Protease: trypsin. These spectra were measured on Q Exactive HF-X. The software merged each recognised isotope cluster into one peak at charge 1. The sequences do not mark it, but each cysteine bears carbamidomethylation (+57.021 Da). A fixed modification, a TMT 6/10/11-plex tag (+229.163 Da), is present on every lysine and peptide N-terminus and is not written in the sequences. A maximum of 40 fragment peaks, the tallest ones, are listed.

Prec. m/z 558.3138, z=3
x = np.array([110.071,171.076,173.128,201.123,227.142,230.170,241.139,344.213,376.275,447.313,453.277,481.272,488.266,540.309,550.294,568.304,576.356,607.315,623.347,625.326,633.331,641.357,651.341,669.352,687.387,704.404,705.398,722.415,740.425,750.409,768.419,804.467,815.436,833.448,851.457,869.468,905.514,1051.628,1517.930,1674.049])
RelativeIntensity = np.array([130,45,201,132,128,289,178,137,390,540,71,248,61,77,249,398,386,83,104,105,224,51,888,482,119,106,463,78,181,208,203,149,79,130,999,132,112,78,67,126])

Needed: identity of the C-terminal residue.
K (lysine).

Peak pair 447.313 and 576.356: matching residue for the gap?
Here the gap is 129.043, a match for glutamate (E) with its residue mass of 129.043.

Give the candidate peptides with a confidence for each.
NHSTVTVEEAK - confident

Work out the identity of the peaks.
376.275 = y1+ | 447.313 = y2+ | 576.356 = y3+ | 705.398 = y4+ | 804.467 = y5+ | 905.514 = y6+ | 344.213 = b1+ | 481.272 = b2+ | 241.139 = b2++ | 568.304 = b3+ | 669.352 = b4+ | 768.419 = b5+ | 869.468 = b6+ | 687.387 = y4-H2O+ | 550.294 = b3-H2O+ | 651.341 = b4-H2O+ | 750.409 = b5-H2O+ | 851.457 = b6-H2O+ | 453.277 = a2+ | 540.309 = a3+ | 641.357 = a4+ | 740.425 = a5+ | 173.128 = TV-CO internal | 201.123 = TV internal | 110.071 = immonium H | 230.170 = intact tag

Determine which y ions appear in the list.
y1, y2, y3, y4, y5 and y6.

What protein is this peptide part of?
Tripartite motif-containing protein 29 (TRIM29, Q14134), residues 254 to 264.

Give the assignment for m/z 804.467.
The ion y5+ accounts for m/z 804.467: the last 5 residues (VEEAK), charge 1+.